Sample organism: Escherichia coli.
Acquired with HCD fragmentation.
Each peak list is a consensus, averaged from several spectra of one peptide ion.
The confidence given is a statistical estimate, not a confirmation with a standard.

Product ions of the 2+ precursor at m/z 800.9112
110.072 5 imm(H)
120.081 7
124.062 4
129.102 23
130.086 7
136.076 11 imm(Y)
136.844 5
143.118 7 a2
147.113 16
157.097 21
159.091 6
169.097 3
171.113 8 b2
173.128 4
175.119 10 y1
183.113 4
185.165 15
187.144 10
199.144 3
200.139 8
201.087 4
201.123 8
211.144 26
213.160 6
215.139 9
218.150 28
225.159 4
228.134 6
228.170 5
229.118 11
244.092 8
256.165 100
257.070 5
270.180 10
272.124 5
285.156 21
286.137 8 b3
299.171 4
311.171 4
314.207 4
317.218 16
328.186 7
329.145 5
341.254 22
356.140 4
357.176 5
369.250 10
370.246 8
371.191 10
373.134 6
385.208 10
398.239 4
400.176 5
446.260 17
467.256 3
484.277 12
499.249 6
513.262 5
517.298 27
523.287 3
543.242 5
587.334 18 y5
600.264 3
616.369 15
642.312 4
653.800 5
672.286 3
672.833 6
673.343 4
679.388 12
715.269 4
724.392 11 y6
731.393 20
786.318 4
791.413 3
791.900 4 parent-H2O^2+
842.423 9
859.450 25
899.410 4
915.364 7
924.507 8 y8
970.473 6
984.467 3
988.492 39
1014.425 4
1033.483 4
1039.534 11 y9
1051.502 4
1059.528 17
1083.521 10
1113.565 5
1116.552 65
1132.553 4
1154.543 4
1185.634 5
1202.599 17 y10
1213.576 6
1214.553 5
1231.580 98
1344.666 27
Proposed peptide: VAN[Deamidated]IYDSLHPAMLR, probability 0.90
Calculated mass: 1599.8079 Da
Bond coverage: 8 of 13
Protein match: Phosphoenolpyruvate-dependent phosphotransferase system (ptsP, P37177)